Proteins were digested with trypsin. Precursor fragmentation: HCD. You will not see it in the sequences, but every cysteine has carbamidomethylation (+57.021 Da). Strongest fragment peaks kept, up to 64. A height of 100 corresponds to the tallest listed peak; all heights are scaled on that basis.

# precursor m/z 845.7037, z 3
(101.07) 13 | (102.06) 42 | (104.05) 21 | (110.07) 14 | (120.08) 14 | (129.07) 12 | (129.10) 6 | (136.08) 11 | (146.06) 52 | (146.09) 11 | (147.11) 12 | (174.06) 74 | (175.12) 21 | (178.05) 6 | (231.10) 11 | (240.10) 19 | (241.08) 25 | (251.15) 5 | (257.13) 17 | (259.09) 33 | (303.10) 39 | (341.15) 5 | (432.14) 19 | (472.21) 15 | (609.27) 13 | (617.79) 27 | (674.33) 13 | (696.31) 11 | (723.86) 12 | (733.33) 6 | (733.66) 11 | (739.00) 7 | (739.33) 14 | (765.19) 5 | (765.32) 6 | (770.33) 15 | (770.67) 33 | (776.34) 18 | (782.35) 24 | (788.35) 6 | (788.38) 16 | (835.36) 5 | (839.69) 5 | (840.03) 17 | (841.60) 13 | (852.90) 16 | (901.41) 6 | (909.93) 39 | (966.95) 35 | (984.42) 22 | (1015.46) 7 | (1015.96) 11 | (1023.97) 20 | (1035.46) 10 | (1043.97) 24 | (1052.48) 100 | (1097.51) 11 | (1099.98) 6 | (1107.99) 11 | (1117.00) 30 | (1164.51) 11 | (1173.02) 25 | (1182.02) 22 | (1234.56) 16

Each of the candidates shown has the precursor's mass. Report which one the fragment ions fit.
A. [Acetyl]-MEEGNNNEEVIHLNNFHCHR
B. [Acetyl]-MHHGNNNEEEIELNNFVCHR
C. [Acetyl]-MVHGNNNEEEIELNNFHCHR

Pick A, [Acetyl]-MEEGNNNEEVIHLNNFHCHR. The counts of b and y ions that match are 20 for A, 4 for B and 7 for C.

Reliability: firm, 99%
Explained peaks: 102.06 (imm. E), 104.05 (imm. M), 110.07 (imm. H), 120.08 (imm. F), 146.06 (a1+), 174.06 (b1+), 175.12 (y1+), 231.10 (internal EE-CO), 241.08 (internal EE-H2O), 251.15 (internal IH), 259.09 (internal EE), 303.10 (b2+), 432.14 (b3+), 472.21 (y3+), 609.27 (y4+), 617.79 (y9++), 674.33 (y10++), 723.86 (y11++), 776.34 (b13++), 788.38 (y12++), 839.69 (precursor-H2O+++), 840.03 (precursor-NH3+++), 852.90 (y13++), 901.41 (y14-NH3++), 909.93 (y14++), 966.95 (y15++), 984.42 (y7+), 1015.46 (y16-NH3++), 1015.96 (y16-NH3++ M+1), 1023.97 (y16++), 1043.97 (y17-NH3++), 1052.48 (y17++), 1097.51 (y8+), 1107.99 (y18-H2O++), 1117.00 (y18++), 1173.02 (y19-NH3++), 1234.56 (y9+)